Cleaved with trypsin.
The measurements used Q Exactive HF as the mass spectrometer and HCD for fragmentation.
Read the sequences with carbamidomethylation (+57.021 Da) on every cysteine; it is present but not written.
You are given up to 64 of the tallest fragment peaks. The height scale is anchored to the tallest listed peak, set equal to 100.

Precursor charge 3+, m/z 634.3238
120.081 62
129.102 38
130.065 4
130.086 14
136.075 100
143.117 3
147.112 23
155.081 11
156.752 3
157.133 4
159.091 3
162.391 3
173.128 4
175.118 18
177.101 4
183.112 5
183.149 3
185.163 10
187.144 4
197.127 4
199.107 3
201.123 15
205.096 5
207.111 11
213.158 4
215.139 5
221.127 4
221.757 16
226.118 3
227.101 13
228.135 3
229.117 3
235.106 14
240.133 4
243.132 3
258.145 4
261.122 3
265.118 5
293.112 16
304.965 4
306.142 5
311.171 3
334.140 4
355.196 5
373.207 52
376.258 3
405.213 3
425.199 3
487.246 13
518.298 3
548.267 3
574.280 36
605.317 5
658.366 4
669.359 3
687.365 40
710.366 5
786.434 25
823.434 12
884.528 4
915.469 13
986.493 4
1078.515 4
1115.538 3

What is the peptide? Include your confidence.
FKEISFAYEVLSNPEK - very strong

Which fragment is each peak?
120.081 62 immonium F
129.102 38 y1-H2O+
130.065 4 ?
130.086 14 y1-NH3+
136.075 100 immonium Y
143.117 3 ?
147.112 23 y1+
155.081 11 ?
156.752 3 ?
157.133 4 ?
159.091 3 ?
162.391 3 ?
173.128 4 int. IS-CO
175.118 18 ?
177.101 4 ?
183.112 5 int. IS-H2O
183.149 3 ?
185.163 10 int. VL-CO
187.144 4 ?
197.127 4 ?
199.107 3 int. PE-CO
201.123 15 int. IS
205.096 5 ?
207.111 11 int. SF-CO
213.158 4 int. VL
215.139 5 int. EI-CO
221.127 4 ?
221.757 16 ?
226.118 3 ?
227.101 13 int. PE
228.135 3 ?
229.117 3 int. EV
235.106 14 int. SF
240.133 4 ?
243.132 3 int. EI
258.145 4 y2-H2O+
261.122 3 ?
265.118 5 int. YE-CO
293.112 16 int. YE
304.965 4 ?
306.142 5 int. SFA
311.171 3 ?
334.140 4 ?
355.196 5 y3-H2O+
373.207 52 y3+
376.258 3 ?
405.213 3 b3+
425.199 3 ?
487.246 13 y4+
518.298 3 b4+
548.267 3 ?
574.280 36 y5+
605.317 5 ?
658.366 4 ?
669.359 3 y6-H2O+
687.365 40 y6+
710.366 5 ?
786.434 25 y7+
823.434 12 b7+
884.528 4 ?
915.469 13 y8+
986.493 4 b8+
1078.515 4 ?
1115.538 3 b9+

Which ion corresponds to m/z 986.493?
The ion observed at m/z 986.493 is b8+. It represents the first 8 residues (FKEISFAY), charge 1+.